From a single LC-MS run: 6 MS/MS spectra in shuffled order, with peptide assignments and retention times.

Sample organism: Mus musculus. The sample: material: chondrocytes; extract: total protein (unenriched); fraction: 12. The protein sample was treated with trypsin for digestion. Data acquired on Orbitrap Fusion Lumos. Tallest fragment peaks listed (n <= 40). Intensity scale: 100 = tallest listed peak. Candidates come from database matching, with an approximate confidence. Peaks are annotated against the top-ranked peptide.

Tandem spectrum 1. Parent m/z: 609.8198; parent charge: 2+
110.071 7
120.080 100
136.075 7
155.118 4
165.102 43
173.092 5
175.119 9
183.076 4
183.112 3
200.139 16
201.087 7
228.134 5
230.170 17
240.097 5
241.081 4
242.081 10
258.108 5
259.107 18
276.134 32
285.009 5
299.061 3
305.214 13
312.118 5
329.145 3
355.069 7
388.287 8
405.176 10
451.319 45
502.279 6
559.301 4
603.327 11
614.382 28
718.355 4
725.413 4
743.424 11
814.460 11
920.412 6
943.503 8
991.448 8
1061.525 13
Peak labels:
120.080 → imm(F)
136.075 → imm(Y)
173.092 → int. EA-28
183.076 → int. EA-18
201.087 → int. EA
240.097 → int. QE-18
258.108 → int. QE
259.107 → b2-17
276.134 → b2
305.214 → tag ion
329.145 → int. QEA
405.176 → b3
451.319 → y1
614.382 → y2
725.413 → y3-18
743.424 → y3
814.460 → y4
943.503 → y5
Proposed peptide: FQEAEYK[TMTpro] (prob. 99%)
Retention time: 44.3 min

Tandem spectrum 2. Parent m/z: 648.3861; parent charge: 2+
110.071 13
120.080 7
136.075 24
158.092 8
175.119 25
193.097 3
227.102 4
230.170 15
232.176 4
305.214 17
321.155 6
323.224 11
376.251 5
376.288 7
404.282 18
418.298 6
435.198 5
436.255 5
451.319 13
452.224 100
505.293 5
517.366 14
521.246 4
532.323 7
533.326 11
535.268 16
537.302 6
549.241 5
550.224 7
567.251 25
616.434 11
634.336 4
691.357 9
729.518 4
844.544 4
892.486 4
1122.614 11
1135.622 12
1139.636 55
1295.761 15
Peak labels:
136.075 → imm(Y)
158.092 → y1-17
175.119 → y1
305.214 → tag ion
321.155 → y2-17
376.288 → a1
404.282 → b1
435.198 → y4-17
452.224 → y4
517.366 → b2
550.224 → y5-17
567.251 → y5
616.434 → b3
729.518 → b4
844.544 → b5
892.486 → y8
1295.761 → precursor
Proposed peptide: [TMTpro]-VLVLN[Deamidated]GGYR (prob. 99%)
Retention time: 83.2 min

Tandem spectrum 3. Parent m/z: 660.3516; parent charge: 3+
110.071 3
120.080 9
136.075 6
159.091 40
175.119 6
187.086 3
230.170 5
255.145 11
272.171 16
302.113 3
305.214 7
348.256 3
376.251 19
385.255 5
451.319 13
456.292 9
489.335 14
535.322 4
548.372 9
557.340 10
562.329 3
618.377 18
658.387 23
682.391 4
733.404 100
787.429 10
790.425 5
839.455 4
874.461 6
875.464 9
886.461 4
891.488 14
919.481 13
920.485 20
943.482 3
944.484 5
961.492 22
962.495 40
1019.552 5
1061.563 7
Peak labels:
159.091 → imm(W)
175.119 → y1
255.145 → y2-17
272.171 → y2
302.113 → int. DW
305.214 → tag ion
348.256 → a1
376.251 → b1
385.255 → y3
456.292 → y4
489.335 → b2
557.340 → y5
618.377 → b3
658.387 → y6
733.404 → b4
787.429 → y7
874.461 → y8
891.488 → a5
919.481 → b5
943.482 → y9-18
961.492 → y9
Proposed peptide: [TMTpro]-ALEDWVSSETTALPR (prob. 99%)
Retention time: 104.3 min

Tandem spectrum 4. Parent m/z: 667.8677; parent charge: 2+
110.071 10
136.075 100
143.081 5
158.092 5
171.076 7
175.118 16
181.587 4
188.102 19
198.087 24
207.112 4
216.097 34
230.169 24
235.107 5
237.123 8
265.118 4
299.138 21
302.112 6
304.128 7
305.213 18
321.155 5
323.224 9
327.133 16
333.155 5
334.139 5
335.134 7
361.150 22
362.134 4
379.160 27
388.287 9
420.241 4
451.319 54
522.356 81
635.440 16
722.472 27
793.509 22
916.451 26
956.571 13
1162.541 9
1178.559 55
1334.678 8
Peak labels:
136.075 → imm(Y)
188.102 → a2
198.087 → b2-18
207.112 → int. YA-28
216.097 → b2
235.107 → int. YA
237.123 → int. TY-28
265.118 → int. TY
299.138 → int. YY-28
305.213 → tag ion
327.133 → int. YY
361.150 → b3-18
362.134 → b3-17
379.160 → b3
451.319 → y1
522.356 → y2
635.440 → y3
722.472 → y4
793.509 → y5
956.571 → y6
Proposed peptide: NTYYASIAK[TMTpro] (prob. 99%)
Retention time: 59.1 min

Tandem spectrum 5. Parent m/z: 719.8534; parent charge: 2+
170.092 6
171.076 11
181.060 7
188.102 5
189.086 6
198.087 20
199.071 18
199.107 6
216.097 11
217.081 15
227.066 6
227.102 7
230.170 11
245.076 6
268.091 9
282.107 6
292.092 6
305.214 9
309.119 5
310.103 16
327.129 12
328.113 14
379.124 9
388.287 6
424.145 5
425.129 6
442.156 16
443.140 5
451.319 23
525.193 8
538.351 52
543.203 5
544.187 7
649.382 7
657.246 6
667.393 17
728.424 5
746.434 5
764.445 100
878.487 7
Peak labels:
188.102 → a2
189.086 → int. SE-28
198.087 → b2-18
199.071 → b2-17
199.107 → int. PE-28
216.097 → b2
217.081 → int. SE
227.066 → int. ED-18
227.102 → int. PE
245.076 → int. ED
305.214 → tag ion
327.129 → b3-18
328.113 → b3-17
442.156 → b4-18
443.140 → b4-17
451.319 → y1
538.351 → y2
543.203 → b5-18
544.187 → b5-17
649.382 → y3-18
657.246 → b6-18
667.393 → y3
746.434 → y4-18
764.445 → y4
878.487 → y5
Proposed peptide: QSEDTNPESK[TMTpro] (prob. 99%)
Retention time: 25.0 min

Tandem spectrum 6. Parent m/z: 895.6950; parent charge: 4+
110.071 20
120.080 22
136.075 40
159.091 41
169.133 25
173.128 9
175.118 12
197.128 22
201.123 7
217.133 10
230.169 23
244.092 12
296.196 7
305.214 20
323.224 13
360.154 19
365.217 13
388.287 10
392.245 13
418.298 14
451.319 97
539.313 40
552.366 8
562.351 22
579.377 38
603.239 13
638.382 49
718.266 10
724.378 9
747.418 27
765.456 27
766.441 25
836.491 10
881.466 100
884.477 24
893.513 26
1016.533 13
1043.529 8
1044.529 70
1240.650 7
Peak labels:
120.080 → imm(F)
136.075 → imm(Y)
159.091 → imm(W)
169.133 → int. PV-28
173.128 → int. SI-28
197.128 → int. PV
201.123 → int. SI
244.092 → int. QN[Deamidated]
296.196 → int. PVV
305.214 → tag ion
360.154 → int. DPF
392.245 → b1
451.319 → y1
539.313 → b2
562.351 → y2-17
579.377 → y2
603.239 → int. PFDQD
638.382 → b3
718.266 → int. PFDQDD
765.456 → y3
766.441 → b4
836.491 → y4
881.466 → b5
893.513 → y5
1016.533 → a6
1044.529 → b6
1240.650 → b8
Proposed peptide: [TMTpro]-SFVQN[Deamidated]YPVVSIEDPFDQDDWGAWQK[TMTpro] (prob. 99%)
Retention time: 123.2 min